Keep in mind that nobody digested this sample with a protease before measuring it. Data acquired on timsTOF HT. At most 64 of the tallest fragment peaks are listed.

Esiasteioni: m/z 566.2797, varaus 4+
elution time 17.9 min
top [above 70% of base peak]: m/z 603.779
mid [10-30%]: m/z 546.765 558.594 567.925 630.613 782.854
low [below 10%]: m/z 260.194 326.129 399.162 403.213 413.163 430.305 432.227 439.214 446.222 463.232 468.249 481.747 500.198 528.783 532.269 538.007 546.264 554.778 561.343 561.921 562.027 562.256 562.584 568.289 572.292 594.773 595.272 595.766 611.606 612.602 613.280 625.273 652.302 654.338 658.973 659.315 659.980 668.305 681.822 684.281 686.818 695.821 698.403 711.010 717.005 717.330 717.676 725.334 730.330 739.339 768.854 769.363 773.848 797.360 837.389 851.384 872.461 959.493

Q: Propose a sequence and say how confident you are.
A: RERFSQSAEDPSSSHMGIKI
Confidence in the match: 0.99

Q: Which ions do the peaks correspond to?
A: 260.194 [y2] | 326.129 [HMG internal] | 399.162 [SSSH internal] | 413.163 [SHMG internal] | 430.305 [y4] | 439.214 [HMGI internal] | 446.222 [b7²⁺] | 481.747 [b8²⁺] | 528.783 [y10²⁺] | 546.264 [b9²⁺] | 546.765 [b9²⁺ isotope] | 558.594 [y16³⁺] | 561.343 [y5] | 562.027 [p-NH3⁴⁺] | 567.925 [b15³⁺] | 572.292 [b4-NH3] | 594.773 [b10-H2O²⁺] | 595.272 [b10-NH3²⁺] | 603.779 [b10²⁺] | 611.606 [b16³⁺] | 630.613 [b17³⁺] | 652.302 [b11²⁺] | 659.315 [b5-NH3] | 668.305 [b18³⁺] | 686.818 [b12-H2O²⁺] | 695.821 [b12²⁺] | 698.403 [y6] | 711.010 [b19³⁺] | 730.330 [b13-H2O²⁺] | 739.339 [b13²⁺] | 773.848 [b14-H2O²⁺] | 782.854 [b14²⁺] | 837.389 [y16²⁺] | 851.384 [b15²⁺] | 872.461 [y8] | 959.493 [y9]

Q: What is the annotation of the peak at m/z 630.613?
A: It is b17³⁺ at m/z 630.613: the first 17 residues (RERFSQSAEDPSSSHMG), charge 3+.

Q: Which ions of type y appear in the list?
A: y2, y4, y5, y6, y8, y9, y10 and y16.